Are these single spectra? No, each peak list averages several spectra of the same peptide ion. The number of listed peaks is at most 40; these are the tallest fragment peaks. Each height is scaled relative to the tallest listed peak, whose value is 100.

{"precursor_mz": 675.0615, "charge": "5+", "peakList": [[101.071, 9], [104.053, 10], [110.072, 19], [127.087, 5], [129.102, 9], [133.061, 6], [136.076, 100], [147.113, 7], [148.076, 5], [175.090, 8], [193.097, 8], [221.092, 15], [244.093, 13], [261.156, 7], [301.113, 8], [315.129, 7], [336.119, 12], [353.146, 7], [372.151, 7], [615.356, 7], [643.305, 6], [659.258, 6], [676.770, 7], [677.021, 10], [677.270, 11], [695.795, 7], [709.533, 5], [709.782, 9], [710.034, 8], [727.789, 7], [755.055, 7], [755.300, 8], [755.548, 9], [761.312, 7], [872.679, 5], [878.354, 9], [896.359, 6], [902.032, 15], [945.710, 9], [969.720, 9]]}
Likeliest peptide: YGDQAMAGMDHSQMMGHMGHGNMN(deam)HMN(deam)HGGK - 0.25 or YGDQAMAGMDHSQMMGHMGHGN(deam)MN(deam)HMNHGGK - 0.20 or YGDQAMAGMDHSQMMGHMGHGN(deam)MNHMN(deam)HGGK - 0.10
Annotated peaks for the leading candidate: {"y1 +K": 147.113, "y3 +GG": 261.156, "y8": 896.359, "b2 +YG": 221.092, "b3 +D": 336.119, "y1-H2O": 129.102, "a2": 193.097, "DQ internal": 244.093, "GDQ internal": 301.113, "DQA internal": 315.129, "GDQA internal": 372.151, "immonium Q": 101.071, "immonium M": 104.053, "immonium H": 110.072, "immonium Y": 136.076}

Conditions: The specimen is from Escherichia coli. Fragmentation was carried out by HCD.